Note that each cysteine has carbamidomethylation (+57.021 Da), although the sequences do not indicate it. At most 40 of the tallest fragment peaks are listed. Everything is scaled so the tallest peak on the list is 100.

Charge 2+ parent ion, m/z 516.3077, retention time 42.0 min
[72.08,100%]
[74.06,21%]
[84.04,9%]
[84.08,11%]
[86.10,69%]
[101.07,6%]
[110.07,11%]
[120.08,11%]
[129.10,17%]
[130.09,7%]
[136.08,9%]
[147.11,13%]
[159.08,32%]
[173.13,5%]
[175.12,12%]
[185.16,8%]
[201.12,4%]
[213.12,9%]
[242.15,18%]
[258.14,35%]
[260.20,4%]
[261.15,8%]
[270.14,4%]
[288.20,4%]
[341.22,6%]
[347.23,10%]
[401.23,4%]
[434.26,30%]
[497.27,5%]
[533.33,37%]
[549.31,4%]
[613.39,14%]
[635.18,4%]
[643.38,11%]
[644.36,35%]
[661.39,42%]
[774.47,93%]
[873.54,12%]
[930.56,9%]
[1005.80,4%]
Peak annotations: y1 = 147.11, y2 = 260.20, y3 = 347.23, y4 = 434.26, y5 = 533.33, y6 = 661.39, y7 = 774.47, y8 = 873.54, y9 = 930.56, b2 = 159.08, b3 = 258.14, y1-H2O = 129.10, y1-NH3 = 130.09, y6-H2O = 643.38, y6-NH3 = 644.36, a1 = 74.06, internal SL-CO = 173.13, internal SL = 201.12, internal LQ = 242.15, internal VLQ = 341.22, imm(V) = 72.08, imm(Q-NH3) = 84.04, imm(K-NH3) = 84.08, imm(L/I) = 86.10, imm(Q) = 101.07
Shortlist: {"TGVLQVSSLK": 0.99}
Formula: C45H82N12O15 | Calculated mass: 1030.6023 Da | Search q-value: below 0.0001 | Protein: Leucine-rich repeat-containing protein 57 (A0A3Q0KPM4) | Position in protein: 15-24 | Organism: Schistosoma mansoni

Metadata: Organism: Schistosoma mansoni. Reanalysis of shotgun proteomics data from dissected esophageal fragments of adult Schistosoma mansoni worms, aimed at characterising esophageal gland proteins (such as MEG proteins) as potential vaccine antigens. The original design compared esophageal fragments with the posterior male body as a reference proteome. Dissected worm fragments were sonicated, denatured with RapiGest, reduced, alkylated and trypsin-digested; 700 ng of peptides per run were separated over a 90 min gradient on a Q Exactive HF in positive mode with Top16 DDA. Experimental condition: material: esophageal fragment of adult worm; time: adult, 45 days after mouse infection. The protease here was trypsin. Measurements were performed with Q Exactive HF as the instrument.